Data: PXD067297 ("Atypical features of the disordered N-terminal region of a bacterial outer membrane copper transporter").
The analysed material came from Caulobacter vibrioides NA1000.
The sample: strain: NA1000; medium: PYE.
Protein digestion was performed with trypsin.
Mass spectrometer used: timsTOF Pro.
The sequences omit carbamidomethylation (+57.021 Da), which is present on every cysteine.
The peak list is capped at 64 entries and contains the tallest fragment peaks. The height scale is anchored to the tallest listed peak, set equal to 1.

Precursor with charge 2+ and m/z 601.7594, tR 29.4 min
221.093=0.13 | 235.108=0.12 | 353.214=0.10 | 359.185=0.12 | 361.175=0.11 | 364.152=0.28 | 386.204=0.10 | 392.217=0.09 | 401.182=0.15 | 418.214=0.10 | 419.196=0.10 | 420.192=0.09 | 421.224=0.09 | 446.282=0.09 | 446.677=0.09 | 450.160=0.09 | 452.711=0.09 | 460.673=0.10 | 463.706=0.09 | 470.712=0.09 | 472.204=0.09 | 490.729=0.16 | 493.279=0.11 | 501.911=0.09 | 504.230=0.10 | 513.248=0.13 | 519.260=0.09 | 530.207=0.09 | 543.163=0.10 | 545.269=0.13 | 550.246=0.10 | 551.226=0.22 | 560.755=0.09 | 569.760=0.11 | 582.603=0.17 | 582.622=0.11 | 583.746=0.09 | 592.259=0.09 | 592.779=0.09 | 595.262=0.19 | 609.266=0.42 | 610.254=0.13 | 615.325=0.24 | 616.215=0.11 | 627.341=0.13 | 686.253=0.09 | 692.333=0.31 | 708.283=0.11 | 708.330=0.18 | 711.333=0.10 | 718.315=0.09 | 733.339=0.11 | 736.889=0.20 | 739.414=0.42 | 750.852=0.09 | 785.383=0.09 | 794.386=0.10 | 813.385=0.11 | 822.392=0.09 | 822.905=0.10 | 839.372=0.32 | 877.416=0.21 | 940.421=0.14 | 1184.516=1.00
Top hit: FDTMVTM[Oxidation]ADR
Posterior probability: 90%
Modifications: oxidation on M7
Molecular formula: C49H79N13O18S2
Precursor error: -5.4 ppm
Share of listed intensity explained: 20%
Cleavages seen: 4 of 9
Taxon: Caulobacter vibrioides
Observed mass: 1201.504 Da
Order taken from the database: F1-D2, T6-R10
Fragment annotation: y5 609.27; y6 708.33; y7 839.37; y7 2+ 420.19; y8 940.42; y8 2+ 470.71; b3 364.15; y5-CH4SO 545.27; a2 235.11; parent-CH4SO 2+ 569.76